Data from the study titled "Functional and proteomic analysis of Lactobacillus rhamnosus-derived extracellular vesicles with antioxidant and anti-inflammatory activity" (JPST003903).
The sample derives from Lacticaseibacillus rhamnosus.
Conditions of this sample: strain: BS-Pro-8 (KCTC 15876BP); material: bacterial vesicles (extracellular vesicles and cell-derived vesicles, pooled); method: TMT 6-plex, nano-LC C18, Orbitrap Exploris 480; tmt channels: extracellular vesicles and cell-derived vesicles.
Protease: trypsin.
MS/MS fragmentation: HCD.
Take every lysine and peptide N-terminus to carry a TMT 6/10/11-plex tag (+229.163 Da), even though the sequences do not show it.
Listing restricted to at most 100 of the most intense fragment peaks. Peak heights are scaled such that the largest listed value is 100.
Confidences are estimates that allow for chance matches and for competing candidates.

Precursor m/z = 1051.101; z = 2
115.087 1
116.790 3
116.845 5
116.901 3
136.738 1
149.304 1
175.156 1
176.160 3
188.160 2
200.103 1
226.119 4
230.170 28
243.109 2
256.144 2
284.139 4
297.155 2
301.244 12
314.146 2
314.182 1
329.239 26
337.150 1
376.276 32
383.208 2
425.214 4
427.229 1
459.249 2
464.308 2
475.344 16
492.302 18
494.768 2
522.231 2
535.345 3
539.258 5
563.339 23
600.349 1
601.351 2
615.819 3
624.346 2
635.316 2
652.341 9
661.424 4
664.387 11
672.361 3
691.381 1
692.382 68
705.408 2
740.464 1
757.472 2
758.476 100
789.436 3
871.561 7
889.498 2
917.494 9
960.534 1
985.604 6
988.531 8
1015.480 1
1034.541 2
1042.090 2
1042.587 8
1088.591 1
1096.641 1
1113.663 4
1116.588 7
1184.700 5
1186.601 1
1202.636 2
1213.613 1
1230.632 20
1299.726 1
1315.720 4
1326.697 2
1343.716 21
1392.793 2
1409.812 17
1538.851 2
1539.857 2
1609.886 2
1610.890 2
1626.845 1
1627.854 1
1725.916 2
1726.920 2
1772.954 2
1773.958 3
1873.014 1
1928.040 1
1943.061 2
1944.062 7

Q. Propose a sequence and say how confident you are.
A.
1. VYAEPQAQNIPWVK, very strong

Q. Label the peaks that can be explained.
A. 200.10 is internal-QA; 226.12 is internal-PQ; 230.17 is intact tag; 243.11 is internal-QN; 256.14 is internal-PW-CO; 284.14 is internal-PW; 297.16 is internal-PQA; 301.24 is a1; 314.15 is internal-AQN; 329.24 is b1; 376.28 is y1; 383.21 is internal-PWV; 425.21 is internal-PQAQ; 427.23 is internal-AQNI; 464.31 is a2; 475.34 is y2; 492.30 is b2; 535.35 is a3; 539.26 is internal-PQAQN; 563.34 is b3; 652.34 is internal-PQAQNI; 661.42 is y3; 664.39 is a4; 692.38 is b4; 705.41 is y10(2+); 740.46 is y4-H2O; 758.48 is y4; 789.44 is b5; 871.56 is y5; 889.50 is a6; 917.49 is b6; 960.53 is a7; 985.60 is y6; 988.53 is b7; 1042.09 is precursor-H2O(2+); 1042.59 is precursor-NH3(2+); 1088.59 is a8; 1096.64 is y7-NH3; 1113.66 is y7; 1116.59 is b8; 1184.70 is y8; 1202.64 is a9; 1213.61 is b9-NH3; 1230.63 is b9; 1315.72 is a10; 1326.70 is b10-NH3; 1343.72 is b10; 1392.79 is y10-NH3; 1409.81 is y10; 1538.85 is y11; 1539.86 is y11 iso1; 1609.89 is y12; 1610.89 is y12 iso1; 1626.85 is b12; 1627.85 is b12 iso1; 1725.92 is b13; 1726.92 is b13 iso1; 1772.95 is y13; 1773.96 is y13 iso1

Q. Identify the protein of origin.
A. Glyceraldehyde-3-phosphate dehydrogenase (gap, A0A0E3CRJ7), residues 78 to 91.

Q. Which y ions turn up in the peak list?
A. y1, y2, y3, y4, y5, y6, y7, y8, y10, y11, y12 and y13.

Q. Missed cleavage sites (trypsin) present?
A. None were missed.

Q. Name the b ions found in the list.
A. b1, b2, b3, b4, b5, b6, b7, b8, b9, b10, b12 and b13.